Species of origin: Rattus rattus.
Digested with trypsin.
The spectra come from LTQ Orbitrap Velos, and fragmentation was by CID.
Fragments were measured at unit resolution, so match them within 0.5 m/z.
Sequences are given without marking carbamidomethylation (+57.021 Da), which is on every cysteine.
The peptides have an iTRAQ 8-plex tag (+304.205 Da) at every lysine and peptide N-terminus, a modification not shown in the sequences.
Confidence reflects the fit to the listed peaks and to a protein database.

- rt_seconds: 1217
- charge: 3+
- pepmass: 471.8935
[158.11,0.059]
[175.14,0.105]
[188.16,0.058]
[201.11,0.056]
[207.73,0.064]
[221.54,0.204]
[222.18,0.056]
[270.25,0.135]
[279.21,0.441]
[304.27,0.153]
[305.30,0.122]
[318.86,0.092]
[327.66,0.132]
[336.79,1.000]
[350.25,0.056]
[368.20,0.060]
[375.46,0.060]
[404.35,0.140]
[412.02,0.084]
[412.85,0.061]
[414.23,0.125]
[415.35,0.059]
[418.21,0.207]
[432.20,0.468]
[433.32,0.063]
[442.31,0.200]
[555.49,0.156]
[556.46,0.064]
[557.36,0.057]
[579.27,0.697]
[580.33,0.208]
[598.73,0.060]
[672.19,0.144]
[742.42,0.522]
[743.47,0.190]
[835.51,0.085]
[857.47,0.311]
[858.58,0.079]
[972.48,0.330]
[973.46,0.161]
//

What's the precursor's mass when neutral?
1412.659 Da, from (m/z − 1.00728) × 3.

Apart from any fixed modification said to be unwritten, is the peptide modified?
No modification to report.

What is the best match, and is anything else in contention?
{"HDDYFQER": 0.99}

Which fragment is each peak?
y1-NH3 158.11, y1 175.14, b1++ 221.54, b2++ 279.21, y2 304.27, b3++ 336.79, a1 or y3-H2O 414.23, b4++ 418.21, y3 432.20, y3 iso1 433.32, b1 442.31, y4 579.27, y4 iso1 580.33, b3 672.19, y5 742.42, y5 iso1 743.47, b4 835.51, y6 857.47, y6 iso1 858.58, y7 972.48, y7 iso1 973.46

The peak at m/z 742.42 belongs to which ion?
The peak at m/z 742.42 comes from y5, that is, the last 5 residues (YFQER), charge 1+.

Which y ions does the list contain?
y1, y2, y3, y4, y5, y6 and y7.

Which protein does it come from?
Cleavage and polyadenylation specificity factor subunit 7 (Cpsf7, Q5XI29, Rattus norvegicus), residues 439 to 446.